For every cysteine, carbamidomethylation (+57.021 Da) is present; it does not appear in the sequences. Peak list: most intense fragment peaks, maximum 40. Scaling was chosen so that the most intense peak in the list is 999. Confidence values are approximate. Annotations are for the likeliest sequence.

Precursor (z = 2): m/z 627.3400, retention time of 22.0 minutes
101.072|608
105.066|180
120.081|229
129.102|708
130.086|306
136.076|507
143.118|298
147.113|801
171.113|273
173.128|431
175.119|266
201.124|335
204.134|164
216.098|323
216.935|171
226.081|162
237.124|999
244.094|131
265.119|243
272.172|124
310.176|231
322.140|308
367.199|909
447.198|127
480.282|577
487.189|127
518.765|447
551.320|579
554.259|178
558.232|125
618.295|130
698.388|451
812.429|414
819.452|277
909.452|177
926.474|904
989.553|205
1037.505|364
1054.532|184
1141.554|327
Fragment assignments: {"147.113": "y1", "204.134": "y2", "819.452": "y8", "989.553": "y10", "265.119": "b2", "322.140": "b3", "129.102": "y1-H2O", "130.086": "y1-NH3", "237.124": "a2", "136.076": "imm Y"}
Potential peptides: {"TYGISTTNIVGK": "90%"}
Mods: none
Calculated mass: 1252.6663 Da
Share of listed intensity explained: 32%
Bonds covered: 5 of 11
From protein: ethanolamine-phosphate cytidylyltransferase (H312_03521, A0A059EW26)
Organism: Anncaliia algerae

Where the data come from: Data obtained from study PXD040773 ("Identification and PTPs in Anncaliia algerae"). Sample source (organism): Anncaliia algerae. Conditions of this sample: material: purified polar tubes from germinated spores; extract: 2.5% SDS extract. Peptides were produced with trypsin as the protease. Mass spectrometer: Q Exactive HF. Fragmentation method: HCD.